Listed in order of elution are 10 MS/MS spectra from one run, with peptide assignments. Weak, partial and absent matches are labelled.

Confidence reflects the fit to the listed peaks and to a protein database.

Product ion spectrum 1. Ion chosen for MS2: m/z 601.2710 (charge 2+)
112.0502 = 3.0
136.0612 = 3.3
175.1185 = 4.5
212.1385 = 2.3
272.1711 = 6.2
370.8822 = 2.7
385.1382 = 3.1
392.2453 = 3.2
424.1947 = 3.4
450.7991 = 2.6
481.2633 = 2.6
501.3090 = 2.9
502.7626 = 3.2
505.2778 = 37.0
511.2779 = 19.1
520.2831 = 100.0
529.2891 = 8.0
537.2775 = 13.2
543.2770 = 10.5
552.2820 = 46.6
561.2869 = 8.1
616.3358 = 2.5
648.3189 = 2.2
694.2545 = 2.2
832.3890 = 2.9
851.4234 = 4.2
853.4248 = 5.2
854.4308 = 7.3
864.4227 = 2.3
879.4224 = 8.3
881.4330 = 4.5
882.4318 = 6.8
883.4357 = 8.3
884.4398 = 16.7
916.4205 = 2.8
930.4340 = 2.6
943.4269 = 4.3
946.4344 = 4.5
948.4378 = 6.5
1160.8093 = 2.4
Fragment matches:
175.12	y1
272.17	y2
392.25	b1
616.34	b3
832.39	b5-H3PO4
501.31	a2
552.28	precursor-H3PO4^2
Likeliest peptide: (tmtpro)-SHSS(ph)M(ox)PR - very likely, 90%; alternatively (tmtpro)-SHS(ph)SM(ox)PR - long shot, 5%
These differ only in where the modification sits.

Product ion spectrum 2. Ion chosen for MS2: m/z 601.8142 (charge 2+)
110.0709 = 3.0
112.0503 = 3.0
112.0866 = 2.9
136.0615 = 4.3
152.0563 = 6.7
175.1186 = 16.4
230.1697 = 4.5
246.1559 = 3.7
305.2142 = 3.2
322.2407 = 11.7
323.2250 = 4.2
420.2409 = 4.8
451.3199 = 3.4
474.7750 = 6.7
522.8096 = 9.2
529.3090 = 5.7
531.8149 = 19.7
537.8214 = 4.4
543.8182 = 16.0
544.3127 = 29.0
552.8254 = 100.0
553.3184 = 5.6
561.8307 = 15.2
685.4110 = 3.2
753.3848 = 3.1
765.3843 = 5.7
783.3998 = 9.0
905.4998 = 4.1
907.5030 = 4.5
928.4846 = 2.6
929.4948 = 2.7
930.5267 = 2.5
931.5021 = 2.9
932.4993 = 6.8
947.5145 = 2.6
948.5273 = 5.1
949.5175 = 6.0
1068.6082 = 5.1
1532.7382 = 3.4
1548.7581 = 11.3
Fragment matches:
175.12	y1
246.16	y2
783.40	y6
420.24	b1
529.31	y5-H3PO4
685.41	y6-H3PO4
765.38	y6-H2O
930.53	b6-H3PO4
552.83	precursor-H3PO4^2
112.09	Imm-R-NH3
305.21	intact tag
Likeliest peptide: (tmtpro)-DRS(ph)TIAR - likely, 65%; alternatively (tmtpro)-DRST(ph)IAR - long shot, 35%
These differ only in where the modification sits.

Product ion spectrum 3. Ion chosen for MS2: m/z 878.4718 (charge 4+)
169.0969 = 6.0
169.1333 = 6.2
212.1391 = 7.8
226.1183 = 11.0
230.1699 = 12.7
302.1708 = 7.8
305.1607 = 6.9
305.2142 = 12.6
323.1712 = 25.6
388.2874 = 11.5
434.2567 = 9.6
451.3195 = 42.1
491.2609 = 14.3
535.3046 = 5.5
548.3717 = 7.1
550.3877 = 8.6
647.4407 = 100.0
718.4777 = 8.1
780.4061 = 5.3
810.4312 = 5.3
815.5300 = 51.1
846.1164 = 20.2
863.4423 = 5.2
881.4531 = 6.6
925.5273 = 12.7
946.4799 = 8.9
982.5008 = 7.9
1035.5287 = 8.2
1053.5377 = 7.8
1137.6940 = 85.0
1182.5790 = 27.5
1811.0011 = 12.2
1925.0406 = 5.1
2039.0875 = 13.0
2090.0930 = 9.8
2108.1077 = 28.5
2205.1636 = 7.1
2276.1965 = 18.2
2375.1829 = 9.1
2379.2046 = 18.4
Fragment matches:
451.32	y1
550.39	y2
647.44	y3
718.48	y4
815.53	y5
1137.69	y8
434.26	b1
535.30	b2
780.41	b5
881.45	b6
982.50	b7
1053.54	b8
1182.58	b9
1811.00	b12
1925.04	b13
2039.09	b14
863.44	b6-H2O
1035.53	b8-H2O
2108.11	b15-H3PO4
2205.16	b16-H3PO4
2276.20	b17-H3PO4
169.10	PA internal
226.12	PQ internal
323.17	PPQ internal
491.26	PAPPQ internal
305.21	intact tag
Likeliest peptide: (tmtpro)-ETTSGTTAEPVK(tmtpro)NNS(ph)PAPPQPAPVK(tmtpro) - near certain, 99%

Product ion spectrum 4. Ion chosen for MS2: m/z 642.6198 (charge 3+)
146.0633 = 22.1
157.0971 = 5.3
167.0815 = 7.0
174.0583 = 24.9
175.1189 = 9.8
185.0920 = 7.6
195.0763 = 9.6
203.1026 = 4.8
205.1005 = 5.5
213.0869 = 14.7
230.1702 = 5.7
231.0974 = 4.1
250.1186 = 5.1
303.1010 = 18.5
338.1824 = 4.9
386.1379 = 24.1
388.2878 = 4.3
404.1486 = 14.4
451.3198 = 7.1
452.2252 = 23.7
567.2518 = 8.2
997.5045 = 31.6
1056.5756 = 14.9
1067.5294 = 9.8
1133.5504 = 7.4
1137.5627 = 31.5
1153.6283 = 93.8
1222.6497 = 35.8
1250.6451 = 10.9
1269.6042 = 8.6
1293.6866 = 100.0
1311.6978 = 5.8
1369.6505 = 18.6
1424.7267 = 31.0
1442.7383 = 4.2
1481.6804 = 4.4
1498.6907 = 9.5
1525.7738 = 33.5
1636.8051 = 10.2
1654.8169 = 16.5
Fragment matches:
175.12	y1
338.18	y2
452.23	y3
567.25	y4
1056.58	y6
1153.63	y7
174.06	b1
303.10	b2
404.15	b3
1222.65	y8-H3PO4
1293.69	y9-H3PO4
1424.73	y10-H3PO4
1525.77	y11-H3PO4
1654.82	y12-H3PO4
386.14	b3-H2O
146.06	a1
203.10	ET-CO internal
213.09	ET-H2O internal
231.10	ET internal
Likeliest peptide: (ac)-METMAS(ph)PGK(tmtpro)DNYR - near certain, 98%

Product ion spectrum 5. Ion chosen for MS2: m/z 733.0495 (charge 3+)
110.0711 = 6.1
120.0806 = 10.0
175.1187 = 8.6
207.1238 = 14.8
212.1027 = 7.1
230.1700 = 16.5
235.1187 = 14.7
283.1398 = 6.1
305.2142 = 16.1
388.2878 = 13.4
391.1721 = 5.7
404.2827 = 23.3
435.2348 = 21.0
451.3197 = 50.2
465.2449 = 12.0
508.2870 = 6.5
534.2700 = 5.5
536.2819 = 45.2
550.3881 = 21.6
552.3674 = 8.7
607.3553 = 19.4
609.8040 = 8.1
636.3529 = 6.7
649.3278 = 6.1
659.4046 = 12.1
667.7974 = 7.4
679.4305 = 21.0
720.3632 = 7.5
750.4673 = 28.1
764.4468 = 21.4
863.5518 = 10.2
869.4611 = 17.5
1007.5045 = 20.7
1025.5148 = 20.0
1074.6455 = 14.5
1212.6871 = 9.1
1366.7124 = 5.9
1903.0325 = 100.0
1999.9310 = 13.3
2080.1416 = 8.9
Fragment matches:
451.32	y1
550.39	y2
679.43	y3
750.47	y4
863.55	y5
1074.65	y7
465.24	b1
536.28	b2
869.46	b5
435.23	b5^2
667.80	b9^2
1025.51	b7-H3PO4
508.29	a2
607.36	a3
207.12	PH-CO internal
212.10	PN internal
235.12	PH internal
110.07	Imm-H
305.21	intact tag
Likeliest peptide: (tmtpro)-C(cam)AVPHSS(ph)PNLAEVK(tmtpro) - very likely, 85%; alternatively (tmtpro)-C(cam)AVPHS(ph)SPNLAEVK(tmtpro) - long shot, 15%
These differ only in where the modification sits.

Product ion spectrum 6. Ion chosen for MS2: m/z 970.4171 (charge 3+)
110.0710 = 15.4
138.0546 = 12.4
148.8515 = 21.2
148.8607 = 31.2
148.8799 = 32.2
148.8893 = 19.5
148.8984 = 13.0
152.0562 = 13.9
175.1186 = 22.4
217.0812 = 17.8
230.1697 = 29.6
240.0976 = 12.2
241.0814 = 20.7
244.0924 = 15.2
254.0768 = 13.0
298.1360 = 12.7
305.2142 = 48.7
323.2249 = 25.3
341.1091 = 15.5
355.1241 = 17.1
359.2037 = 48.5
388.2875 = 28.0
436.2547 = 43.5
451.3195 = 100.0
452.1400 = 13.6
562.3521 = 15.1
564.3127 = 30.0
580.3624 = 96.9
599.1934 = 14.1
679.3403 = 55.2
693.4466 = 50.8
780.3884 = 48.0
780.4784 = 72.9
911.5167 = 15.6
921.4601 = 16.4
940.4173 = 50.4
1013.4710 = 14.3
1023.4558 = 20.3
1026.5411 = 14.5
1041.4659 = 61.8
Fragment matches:
451.32	y1
580.36	y2
693.45	y3
780.48	y4
911.52	y5
1026.54	y6
436.25	b1
564.31	b2
679.34	b3
780.39	b4
940.42	b5
1041.47	b6
562.35	y2-H2O
1023.46	b6-H2O
1013.47	a6
217.08	DT internal
244.09	QD internal
305.21	intact tag
Likeliest peptide: (tmtpro)-MQDTC(cam)TSS(ph)DSEEQDMSLEK(tmtpro) - toss-up, 50%; alternatively (tmtpro)-MQDTC(cam)TSSDS(ph)EEQDMSLEK(tmtpro) - long shot, 30%; alternatively (tmtpro)-MQDTC(cam)TS(ph)SDSEEQDMSLEK(tmtpro) - long shot, 15%
These differ only in where the modification sits.

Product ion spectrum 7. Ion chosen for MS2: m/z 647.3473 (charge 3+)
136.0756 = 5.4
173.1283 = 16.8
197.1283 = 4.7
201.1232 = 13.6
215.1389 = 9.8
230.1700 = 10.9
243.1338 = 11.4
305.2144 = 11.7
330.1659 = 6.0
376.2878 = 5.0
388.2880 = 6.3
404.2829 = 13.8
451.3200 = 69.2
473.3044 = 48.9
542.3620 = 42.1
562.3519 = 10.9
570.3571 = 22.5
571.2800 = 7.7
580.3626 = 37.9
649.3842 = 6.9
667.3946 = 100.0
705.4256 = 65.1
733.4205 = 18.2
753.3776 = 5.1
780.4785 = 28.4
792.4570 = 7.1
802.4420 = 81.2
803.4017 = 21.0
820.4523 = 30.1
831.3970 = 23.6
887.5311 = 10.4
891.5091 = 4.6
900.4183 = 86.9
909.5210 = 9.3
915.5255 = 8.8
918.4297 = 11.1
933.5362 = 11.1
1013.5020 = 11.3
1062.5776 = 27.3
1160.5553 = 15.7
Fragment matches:
451.32	y1
580.36	y2
667.39	y3
780.48	y4
909.52	y5
404.28	b1
571.28	b2
831.40	b4
918.43	b5
1160.56	b7
562.35	y2-H2O
649.38	y3-H2O
891.51	y5-H2O
473.30	b2-H3PO4
570.36	b3-H3PO4
733.42	b4-H3PO4
820.45	b5-H3PO4
900.42	b5-H2O
933.54	b6-H3PO4
1013.50	b6-H2O
1062.58	b7-H3PO4
376.29	a1
803.40	a4
173.13	SL-CO internal
201.12	SL internal
215.14	LE-CO internal
243.13	LE internal
330.17	SLE internal
136.08	Imm-Y
305.21	intact tag
Likeliest peptide: (tmtpro)-VS(ph)PYSLEISEK(tmtpro) - near certain, 99%

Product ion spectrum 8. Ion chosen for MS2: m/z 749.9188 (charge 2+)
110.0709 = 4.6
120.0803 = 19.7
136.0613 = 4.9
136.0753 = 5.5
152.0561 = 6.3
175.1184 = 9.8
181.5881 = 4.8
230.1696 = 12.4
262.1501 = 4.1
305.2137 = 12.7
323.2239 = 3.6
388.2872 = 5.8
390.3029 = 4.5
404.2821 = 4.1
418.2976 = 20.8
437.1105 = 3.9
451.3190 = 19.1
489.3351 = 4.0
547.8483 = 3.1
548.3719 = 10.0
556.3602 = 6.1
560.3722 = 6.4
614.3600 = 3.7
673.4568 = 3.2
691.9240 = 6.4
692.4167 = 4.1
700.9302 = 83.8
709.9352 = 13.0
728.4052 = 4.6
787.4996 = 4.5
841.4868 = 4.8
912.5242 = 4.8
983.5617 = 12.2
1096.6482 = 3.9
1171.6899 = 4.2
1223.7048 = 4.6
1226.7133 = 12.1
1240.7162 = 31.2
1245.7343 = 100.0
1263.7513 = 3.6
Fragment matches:
175.12	y1
262.15	y2
418.30	b1
489.34	b2
560.37	b3
673.46	b4
787.50	b5
614.36	y6-H3PO4
728.41	y7-H3PO4
841.49	y8-H3PO4
912.52	y9-H3PO4
983.56	y10-H3PO4
390.30	a1
700.93	precursor-H3PO4^2
305.21	intact tag
Likeliest peptide: (tmtpro)-LAALNGLS(ph)LSR - very likely, 90%; alternatively (tmtpro)-LAALNGLSLS(ph)R - long shot, 5%
These differ only in where the modification sits.

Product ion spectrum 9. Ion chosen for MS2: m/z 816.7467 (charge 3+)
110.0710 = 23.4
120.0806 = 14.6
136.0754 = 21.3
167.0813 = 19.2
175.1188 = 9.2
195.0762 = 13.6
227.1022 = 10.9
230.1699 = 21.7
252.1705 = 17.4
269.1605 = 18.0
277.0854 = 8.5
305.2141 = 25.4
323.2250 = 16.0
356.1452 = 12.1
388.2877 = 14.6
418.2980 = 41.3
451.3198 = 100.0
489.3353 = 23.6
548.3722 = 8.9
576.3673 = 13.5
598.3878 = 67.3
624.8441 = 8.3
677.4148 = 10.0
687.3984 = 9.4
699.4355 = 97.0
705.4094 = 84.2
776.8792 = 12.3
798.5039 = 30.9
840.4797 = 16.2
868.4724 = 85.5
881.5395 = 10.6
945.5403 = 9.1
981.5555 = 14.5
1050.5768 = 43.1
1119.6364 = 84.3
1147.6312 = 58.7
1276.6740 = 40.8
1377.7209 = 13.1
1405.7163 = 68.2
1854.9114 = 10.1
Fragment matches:
451.32	y1
598.39	y2
699.44	y3
798.50	y4
945.54	y5
418.30	b1
489.34	b2
576.37	b3
705.41	b4
868.47	b5
981.56	b6
881.54	y5-CH4SO
687.40	b4-H2O
1050.58	b7-H3PO4
1147.63	b8-H3PO4
1276.67	b9-H3PO4
1405.72	b10-H3PO4
548.37	a3
677.41	a4
840.48	a5
227.10	PE internal
277.09	EM(ox) internal
356.15	PEE internal
120.08	Imm-F
136.08	Imm-Y
305.21	intact tag
Likeliest peptide: (tmtpro)-LASEYLS(ph)PEEM(ox)VTFK(tmtpro) - near certain, 99%

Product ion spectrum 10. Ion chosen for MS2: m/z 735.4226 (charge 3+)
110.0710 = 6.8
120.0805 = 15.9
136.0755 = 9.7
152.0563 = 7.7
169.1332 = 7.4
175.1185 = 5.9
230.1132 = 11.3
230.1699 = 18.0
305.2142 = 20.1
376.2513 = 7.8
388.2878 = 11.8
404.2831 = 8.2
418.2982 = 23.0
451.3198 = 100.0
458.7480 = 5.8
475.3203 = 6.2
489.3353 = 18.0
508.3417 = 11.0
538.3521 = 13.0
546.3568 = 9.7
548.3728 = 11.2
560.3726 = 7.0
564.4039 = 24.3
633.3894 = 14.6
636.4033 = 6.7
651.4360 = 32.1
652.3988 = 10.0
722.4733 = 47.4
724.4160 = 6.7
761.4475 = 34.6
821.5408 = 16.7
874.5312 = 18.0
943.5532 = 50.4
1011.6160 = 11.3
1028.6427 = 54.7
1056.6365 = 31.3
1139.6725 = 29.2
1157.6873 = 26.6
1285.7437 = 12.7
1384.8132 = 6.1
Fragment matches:
451.32	y1
564.40	y2
651.44	y3
722.47	y4
821.54	y5
418.30	b1
489.34	b2
546.36	b3
633.39	b4
761.45	b5
874.53	b6
943.55	b7-H3PO4
1056.64	b8-H3PO4
1157.69	b9-H3PO4
1285.74	b10-H3PO4
1384.81	b11-H3PO4
230.11	TQ internal
305.21	intact tag
Likeliest peptide: (tmtpro)-LAGSQLS(ph)ITQVASIK(tmtpro) - very likely, 90%; alternatively (tmtpro)-LAGSQLSIT(ph)QVASIK(tmtpro) - long shot, 10%
These differ only in where the modification sits.

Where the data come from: This sample is of Mus musculus origin. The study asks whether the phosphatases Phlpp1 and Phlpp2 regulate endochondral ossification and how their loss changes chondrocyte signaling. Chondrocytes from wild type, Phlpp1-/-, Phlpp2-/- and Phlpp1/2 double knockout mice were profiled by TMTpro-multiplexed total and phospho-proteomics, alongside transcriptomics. Sample conditions: material: chondrocytes; extract: phosphopeptide enriched (Fe-NTA); fraction: 09. The enzyme used for digestion was trypsin. Data were collected on Orbitrap Fusion Lumos.